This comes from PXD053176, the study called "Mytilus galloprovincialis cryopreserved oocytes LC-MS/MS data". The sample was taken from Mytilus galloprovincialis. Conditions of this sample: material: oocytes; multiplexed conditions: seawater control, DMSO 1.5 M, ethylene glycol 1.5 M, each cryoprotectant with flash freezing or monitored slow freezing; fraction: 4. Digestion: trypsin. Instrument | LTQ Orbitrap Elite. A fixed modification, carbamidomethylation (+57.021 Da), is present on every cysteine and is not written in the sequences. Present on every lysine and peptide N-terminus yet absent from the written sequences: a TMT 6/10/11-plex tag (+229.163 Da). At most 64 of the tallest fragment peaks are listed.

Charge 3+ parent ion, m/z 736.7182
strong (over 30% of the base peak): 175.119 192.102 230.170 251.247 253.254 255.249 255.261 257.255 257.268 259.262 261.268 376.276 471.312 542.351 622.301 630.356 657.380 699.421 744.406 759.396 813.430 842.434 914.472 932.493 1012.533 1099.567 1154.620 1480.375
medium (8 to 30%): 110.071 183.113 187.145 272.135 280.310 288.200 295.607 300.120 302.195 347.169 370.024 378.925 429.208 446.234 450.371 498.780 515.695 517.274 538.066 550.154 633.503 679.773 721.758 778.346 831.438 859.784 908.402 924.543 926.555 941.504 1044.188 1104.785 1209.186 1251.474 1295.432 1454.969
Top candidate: GLAADSSTISAVM[Oxidation]ELAVGDR (high)
Modified residues: oxidation on M13; Calculated monoisotopic mass: 2207.1307 Da; Precursor mass error: +1.0 ppm; Share of listed intensity explained: 41%; Residues the ladder does not order: G1-A3, I9-M13, G18-D19
Annotated peaks: 175.12 = y1, 230.17 = intact tag, 272.14 = y2-H2O, 347.17 = y3, 429.21 = y4-NH3, 446.23 = y4, 471.31 = b3, 517.27 = y5, 542.35 = b4, 630.36 = y6, 657.38 = b5, 744.41 = b6, 759.40 = y7, 813.43 = b7-H2O, 831.44 = b7, 842.43 = y8-CH4SO, 914.47 = b8-H2O, 932.49 = b8, 941.50 = y9-CH4SO, 1099.57 = y11-CH4SO